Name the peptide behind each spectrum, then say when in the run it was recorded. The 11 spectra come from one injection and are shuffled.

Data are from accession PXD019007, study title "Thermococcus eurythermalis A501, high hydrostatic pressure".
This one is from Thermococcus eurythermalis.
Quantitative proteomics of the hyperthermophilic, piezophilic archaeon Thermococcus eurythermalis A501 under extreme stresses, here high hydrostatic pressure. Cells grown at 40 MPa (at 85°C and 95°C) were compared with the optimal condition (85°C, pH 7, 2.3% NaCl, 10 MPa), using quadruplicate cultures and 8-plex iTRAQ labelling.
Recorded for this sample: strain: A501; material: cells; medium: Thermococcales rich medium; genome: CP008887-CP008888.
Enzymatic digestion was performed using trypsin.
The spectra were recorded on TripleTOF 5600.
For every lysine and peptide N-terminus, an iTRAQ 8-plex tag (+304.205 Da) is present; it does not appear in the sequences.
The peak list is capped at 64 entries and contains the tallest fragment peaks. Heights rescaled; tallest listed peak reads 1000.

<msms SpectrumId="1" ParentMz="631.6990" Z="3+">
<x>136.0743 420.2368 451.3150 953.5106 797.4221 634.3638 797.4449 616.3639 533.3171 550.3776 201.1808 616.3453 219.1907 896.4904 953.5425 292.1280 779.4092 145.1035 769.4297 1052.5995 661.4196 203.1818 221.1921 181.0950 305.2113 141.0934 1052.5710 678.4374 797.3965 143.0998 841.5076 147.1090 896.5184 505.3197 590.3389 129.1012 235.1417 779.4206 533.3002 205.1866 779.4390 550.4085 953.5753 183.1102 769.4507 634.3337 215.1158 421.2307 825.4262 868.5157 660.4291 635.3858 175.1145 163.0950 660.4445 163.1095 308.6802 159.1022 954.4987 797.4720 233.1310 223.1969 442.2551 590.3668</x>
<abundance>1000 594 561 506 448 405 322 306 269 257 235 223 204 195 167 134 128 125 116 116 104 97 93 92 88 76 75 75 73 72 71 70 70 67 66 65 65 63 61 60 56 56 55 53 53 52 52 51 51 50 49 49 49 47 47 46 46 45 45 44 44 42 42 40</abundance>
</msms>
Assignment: DITYVGVYQVK
Est. probability: 99%
Explained peaks: 136.0743 is imm(Y); 292.1280 is int(YQ); 305.2113 is tag ion; 420.2368 is b1; 451.3150 is y1; 505.3197 is a2; 533.3171 is b2; 550.3776 is y2; 616.3639 is b3-H2O; 634.3638 is b3; 660.4291 is y3-H2O; 661.4196 is y3-NH3; 678.4374 is y3; 769.4297 is a4; 779.4206 is b4-H2O; 797.4449 is b4; 841.5076 is y4; 896.4904 is b5; 953.5106 is b6; 1052.5995 is b7
Retention time: 26.8 min

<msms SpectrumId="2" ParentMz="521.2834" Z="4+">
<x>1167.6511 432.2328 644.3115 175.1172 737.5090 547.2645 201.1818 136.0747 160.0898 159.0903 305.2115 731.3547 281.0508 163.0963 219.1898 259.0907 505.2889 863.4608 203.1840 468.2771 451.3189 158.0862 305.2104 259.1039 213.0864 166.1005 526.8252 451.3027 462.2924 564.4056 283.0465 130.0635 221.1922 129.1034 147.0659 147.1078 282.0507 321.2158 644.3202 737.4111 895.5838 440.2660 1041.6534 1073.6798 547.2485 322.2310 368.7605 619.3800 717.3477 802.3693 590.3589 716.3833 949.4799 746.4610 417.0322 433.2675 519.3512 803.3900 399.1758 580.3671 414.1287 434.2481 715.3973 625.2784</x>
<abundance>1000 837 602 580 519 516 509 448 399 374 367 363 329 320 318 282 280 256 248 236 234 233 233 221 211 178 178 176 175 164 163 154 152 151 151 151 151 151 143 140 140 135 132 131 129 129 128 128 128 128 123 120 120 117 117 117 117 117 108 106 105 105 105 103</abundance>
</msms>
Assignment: KWEDIASPDWAR
Est. probability: 99%
Explained peaks: 159.0903 is imm(W); 175.1172 is y1; 305.2104 is tag ion; 432.2328 is y3; 462.2924 is b2²⁺; 526.8252 is b3²⁺; 547.2645 is y4; 644.3115 is y5; 731.3547 is y6; 737.5090 is b1; 802.3693 is y7; 895.5838 is a2; 1167.6511 is b4
Retention time: 28.0 min

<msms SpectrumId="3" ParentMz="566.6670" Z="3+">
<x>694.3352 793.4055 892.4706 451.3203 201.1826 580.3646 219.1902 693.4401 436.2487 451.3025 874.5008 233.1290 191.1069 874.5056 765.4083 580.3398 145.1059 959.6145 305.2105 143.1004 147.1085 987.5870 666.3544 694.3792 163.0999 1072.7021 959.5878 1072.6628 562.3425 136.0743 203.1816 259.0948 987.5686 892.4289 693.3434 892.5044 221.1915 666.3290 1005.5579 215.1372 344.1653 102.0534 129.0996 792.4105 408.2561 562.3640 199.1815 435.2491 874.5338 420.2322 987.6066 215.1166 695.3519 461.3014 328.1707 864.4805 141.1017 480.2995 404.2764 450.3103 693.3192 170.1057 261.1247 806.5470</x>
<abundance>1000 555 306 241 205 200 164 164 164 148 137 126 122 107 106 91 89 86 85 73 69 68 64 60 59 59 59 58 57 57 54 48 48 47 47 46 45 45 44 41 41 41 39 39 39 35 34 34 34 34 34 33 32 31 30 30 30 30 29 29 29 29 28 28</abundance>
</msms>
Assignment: MEEVVILEK
Est. probability: 99%
Explained peaks: 102.0534 is imm(E); 305.2105 is tag ion; 408.2561 is a1; 436.2487 is b1; 451.3203 is y1; 562.3425 is y2-H2O; 580.3646 is y2; 666.3544 is a3; 693.4401 is y3; 694.3352 is b3; 765.4083 is a4; 793.4055 is b4; 864.4805 is a5; 892.4706 is b5; 1005.5579 is b6
Retention time: 32.2 min

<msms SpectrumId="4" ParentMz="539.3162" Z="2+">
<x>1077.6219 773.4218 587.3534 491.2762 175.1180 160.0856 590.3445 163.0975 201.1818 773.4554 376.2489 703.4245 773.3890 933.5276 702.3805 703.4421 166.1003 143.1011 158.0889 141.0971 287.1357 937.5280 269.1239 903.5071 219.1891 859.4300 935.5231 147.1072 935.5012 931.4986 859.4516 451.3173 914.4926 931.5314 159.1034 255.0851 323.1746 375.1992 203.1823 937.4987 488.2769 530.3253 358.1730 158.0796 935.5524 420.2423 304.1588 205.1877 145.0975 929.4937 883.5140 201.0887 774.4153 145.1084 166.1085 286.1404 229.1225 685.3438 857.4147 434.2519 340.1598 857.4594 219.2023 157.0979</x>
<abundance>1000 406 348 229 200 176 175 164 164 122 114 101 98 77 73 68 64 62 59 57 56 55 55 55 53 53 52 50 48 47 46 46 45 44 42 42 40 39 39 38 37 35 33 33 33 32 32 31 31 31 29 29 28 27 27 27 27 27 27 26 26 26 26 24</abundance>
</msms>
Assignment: ADVLAER
Est. probability: 90%
Explained peaks: 175.1180 is y1; 287.1357 is y2-NH3; 304.1588 is y2; 358.1730 is y3-NH3; 375.1992 is y3; 376.2489 is b1; 488.2769 is y4; 491.2762 is b2; 587.3534 is y5; 590.3445 is b3; 685.3438 is y6-NH3; 702.3805 is y6; 703.4245 is b4; 903.5071 is b6; 1077.6219 is precursor
Retention time: 16.0 min

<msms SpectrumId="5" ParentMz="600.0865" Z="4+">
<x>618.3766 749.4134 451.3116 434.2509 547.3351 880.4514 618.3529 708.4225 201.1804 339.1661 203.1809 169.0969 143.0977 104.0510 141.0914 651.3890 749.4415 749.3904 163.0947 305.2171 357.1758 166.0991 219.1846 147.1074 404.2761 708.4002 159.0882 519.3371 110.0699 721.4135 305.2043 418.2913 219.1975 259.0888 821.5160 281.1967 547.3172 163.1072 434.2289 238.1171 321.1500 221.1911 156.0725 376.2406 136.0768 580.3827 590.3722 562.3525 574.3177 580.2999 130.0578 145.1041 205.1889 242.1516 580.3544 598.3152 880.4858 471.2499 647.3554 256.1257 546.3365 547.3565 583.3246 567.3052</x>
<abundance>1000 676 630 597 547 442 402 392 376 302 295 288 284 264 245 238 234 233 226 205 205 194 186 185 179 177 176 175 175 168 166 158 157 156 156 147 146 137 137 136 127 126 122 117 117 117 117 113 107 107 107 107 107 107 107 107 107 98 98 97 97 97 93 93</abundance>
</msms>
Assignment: ELAMMPASTIQVLGAEK
Est. probability: 99%
Explained peaks: 104.0510 is imm(M); 238.1171 is int(PAS-H2O); 256.1257 is int(PAS); 357.1758 is int(PAST); 434.2509 is b1; 451.3116 is y1; 519.3371 is a2; 547.3351 is b2; 562.3525 is y2-H2O; 580.3544 is y2; 590.3722 is a3; 598.3152 is int(PASTIQ); 618.3766 is b3; 651.3890 is y3; 708.4225 is y4; 721.4135 is a4; 749.4134 is b4; 821.5160 is y5; 880.4514 is b5
Retention time: 38.0 min

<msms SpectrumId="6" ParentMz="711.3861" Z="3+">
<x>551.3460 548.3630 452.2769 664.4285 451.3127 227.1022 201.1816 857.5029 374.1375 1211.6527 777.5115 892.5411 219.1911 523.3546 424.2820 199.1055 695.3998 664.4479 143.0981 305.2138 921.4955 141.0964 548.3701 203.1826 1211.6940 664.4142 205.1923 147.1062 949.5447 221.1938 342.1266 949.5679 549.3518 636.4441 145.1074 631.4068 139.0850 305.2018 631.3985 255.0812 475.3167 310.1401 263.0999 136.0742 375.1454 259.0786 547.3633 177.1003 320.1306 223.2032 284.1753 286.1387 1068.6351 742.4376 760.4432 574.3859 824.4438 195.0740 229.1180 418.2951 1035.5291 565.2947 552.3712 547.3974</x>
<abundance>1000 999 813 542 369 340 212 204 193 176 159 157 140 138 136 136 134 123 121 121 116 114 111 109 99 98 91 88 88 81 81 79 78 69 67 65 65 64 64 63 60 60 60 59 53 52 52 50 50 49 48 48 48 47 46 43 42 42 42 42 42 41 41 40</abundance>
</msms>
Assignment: FVIIDGFDPEM[Oxidation]PK
Est. probability: 99%
Explained peaks: 199.1055 is int(PE-CO); 227.1022 is int(PE); 229.1180 is int(ID); 263.0999 is int(FD); 286.1387 is int(IDG); 342.1266 is int(DPE); 374.1375 is int(PEM[Oxidation]); 424.2820 is a1; 451.3127 is y1; 452.2769 is b1; 523.3546 is a2; 548.3701 is y2; 551.3460 is b2; 631.4068 is y3-CH4SO; 664.4285 is b3; 695.3998 is y3; 760.4432 is y4-CH4SO; 777.5115 is b4; 824.4438 is y4; 857.5029 is y5-CH4SO; 892.5411 is b5; 921.4955 is y5; 949.5679 is b6; 1211.6527 is b8
Retention time: 38.9 min

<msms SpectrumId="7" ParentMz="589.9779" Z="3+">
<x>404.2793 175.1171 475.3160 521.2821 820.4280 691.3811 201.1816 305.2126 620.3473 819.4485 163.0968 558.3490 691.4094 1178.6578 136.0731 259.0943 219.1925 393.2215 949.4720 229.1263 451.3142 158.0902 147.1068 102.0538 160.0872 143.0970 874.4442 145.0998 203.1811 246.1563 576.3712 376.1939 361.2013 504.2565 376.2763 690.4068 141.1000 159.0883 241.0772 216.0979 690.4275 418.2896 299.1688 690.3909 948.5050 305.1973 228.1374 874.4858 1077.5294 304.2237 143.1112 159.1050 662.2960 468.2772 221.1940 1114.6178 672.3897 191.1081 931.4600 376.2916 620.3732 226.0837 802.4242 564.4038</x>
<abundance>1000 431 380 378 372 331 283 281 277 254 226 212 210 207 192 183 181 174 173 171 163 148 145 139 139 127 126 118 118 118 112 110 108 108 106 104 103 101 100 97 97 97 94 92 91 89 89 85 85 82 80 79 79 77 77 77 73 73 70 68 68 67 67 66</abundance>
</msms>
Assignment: VATNEEEAVQFAR
Est. probability: 99%
Explained peaks: 102.0538 is imm(E); 158.0902 is y1-NH3; 175.1171 is y1; 216.0979 is int(TN); 229.1263 is y2-NH3; 246.1563 is y2; 299.1688 is int(AVQ); 305.2126 is tag ion; 376.1939 is y3-NH3; 376.2916 is a1; 393.2215 is y3; 404.2793 is b1; 475.3160 is b2; 504.2565 is y4-NH3; 521.2821 is y4; 558.3490 is b3-H2O; 576.3712 is b3; 620.3473 is y5; 672.3897 is b4-H2O; 690.4068 is b4; 691.3811 is y6; 802.4242 is b5-NH3; 819.4485 is b5; 820.4280 is y7; 931.4600 is b6-NH3; 948.5050 is b6; 949.4720 is y8; 1077.5294 is b7
Retention time: 21.6 min

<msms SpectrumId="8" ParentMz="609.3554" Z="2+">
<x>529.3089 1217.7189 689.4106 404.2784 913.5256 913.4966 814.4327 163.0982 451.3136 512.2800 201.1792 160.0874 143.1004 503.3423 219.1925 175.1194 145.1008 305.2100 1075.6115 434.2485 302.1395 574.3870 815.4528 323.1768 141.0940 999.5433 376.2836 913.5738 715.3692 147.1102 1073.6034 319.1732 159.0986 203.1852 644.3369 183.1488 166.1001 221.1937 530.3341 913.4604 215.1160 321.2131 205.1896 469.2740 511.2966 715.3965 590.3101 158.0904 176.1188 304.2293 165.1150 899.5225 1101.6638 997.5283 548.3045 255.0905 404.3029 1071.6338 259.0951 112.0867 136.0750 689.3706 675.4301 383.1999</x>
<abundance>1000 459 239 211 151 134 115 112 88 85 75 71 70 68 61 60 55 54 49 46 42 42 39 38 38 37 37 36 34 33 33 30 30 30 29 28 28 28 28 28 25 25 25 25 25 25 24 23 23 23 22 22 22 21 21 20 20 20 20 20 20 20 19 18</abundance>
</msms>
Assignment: VVADPLSGR
Est. probability: 99%
Explained peaks: 112.0867 is imm(R-NH3); 158.0904 is y1-NH3; 175.1194 is y1; 215.1160 is y2-NH3; 305.2100 is tag ion; 319.1732 is y3; 376.2836 is a1; 404.2784 is b1; 503.3423 is b2; 511.2966 is y5-H2O; 512.2800 is y5-NH3; 529.3089 is y5; 574.3870 is b3; 644.3369 is y6; 689.4106 is b4; 715.3692 is y7; 814.4327 is y8; 1217.7189 is precursor
Retention time: 19.7 min

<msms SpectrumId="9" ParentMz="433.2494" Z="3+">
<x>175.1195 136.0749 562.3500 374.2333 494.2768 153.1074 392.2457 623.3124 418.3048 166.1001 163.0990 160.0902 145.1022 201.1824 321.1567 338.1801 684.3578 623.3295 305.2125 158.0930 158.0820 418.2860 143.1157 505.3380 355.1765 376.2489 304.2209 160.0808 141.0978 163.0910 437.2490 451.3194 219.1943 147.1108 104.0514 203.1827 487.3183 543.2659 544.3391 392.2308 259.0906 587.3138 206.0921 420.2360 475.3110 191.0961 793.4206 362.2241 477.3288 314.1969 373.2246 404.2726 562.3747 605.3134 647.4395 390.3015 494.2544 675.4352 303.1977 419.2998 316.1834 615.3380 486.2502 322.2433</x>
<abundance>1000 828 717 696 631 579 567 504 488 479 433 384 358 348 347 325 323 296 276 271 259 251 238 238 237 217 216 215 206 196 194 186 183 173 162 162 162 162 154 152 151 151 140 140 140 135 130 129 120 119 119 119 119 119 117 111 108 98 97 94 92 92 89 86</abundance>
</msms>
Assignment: SLGIEGVYR
Est. probability: 99%
Explained peaks: 136.0749 is imm(Y); 158.0930 is y1-NH3; 175.1195 is y1; 305.2125 is tag ion; 321.1567 is y2-NH3; 338.1801 is y2; 392.2457 is b1; 437.2490 is y3; 477.3288 is a2; 487.3183 is b2-H2O; 494.2768 is y4; 505.3380 is b2; 544.3391 is b3-H2O; 562.3500 is b3; 605.3134 is y5-H2O; 623.3124 is y5; 647.4395 is a4; 675.4352 is b4; 793.4206 is y7
Retention time: 21.9 min

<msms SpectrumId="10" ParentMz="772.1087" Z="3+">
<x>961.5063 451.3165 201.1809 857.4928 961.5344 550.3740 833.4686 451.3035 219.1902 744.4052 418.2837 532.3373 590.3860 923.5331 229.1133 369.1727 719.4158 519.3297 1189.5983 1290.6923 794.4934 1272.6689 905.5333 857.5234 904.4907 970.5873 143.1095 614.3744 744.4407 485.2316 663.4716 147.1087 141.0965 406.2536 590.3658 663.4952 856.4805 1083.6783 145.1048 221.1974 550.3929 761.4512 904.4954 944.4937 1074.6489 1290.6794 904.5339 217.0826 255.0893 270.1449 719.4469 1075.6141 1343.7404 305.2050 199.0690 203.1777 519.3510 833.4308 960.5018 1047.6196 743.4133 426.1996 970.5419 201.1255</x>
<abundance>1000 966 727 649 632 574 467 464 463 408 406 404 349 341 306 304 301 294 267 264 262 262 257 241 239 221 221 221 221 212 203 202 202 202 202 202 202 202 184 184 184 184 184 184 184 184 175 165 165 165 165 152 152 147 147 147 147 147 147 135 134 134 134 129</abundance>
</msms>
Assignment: LNPDLIIADNAVFYK
Est. probability: 99%
Explained peaks: 451.3165 is y1; 532.3373 is b2; 614.3744 is y2; 744.4052 is b4; 761.4512 is y3; 857.4928 is b5; 970.5873 is b6; 1083.6783 is b7
Retention time: 41.2 min

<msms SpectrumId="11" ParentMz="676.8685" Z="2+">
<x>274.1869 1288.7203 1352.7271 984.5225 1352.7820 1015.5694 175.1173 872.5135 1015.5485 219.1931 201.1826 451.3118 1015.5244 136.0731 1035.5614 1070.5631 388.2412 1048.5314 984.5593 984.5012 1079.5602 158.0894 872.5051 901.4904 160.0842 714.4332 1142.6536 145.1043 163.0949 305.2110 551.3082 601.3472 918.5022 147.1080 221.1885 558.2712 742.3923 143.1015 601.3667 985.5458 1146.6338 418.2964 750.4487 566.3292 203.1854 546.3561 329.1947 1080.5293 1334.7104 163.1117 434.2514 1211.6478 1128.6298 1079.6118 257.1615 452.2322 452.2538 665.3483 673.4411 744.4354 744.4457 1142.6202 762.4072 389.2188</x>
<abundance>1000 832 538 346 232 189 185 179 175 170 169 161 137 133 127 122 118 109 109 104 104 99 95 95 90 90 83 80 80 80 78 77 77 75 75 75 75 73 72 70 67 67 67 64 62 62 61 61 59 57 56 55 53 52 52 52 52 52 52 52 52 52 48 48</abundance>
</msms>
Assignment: M[Oxidation]VNLWDVR
Est. probability: 99%
Explained peaks: 158.0894 is y1-NH3; 175.1173 is y1; 257.1615 is y2-NH3; 274.1869 is y2; 305.2110 is tag ion; 389.2188 is y3; 452.2538 is b1; 551.3082 is b2; 558.2712 is y4-NH3; 665.3483 is b3; 901.4904 is y7; 1015.5485 is b6-CH4SO; 1079.5602 is b6; 1352.7271 is precursor
Retention time: 27.4 min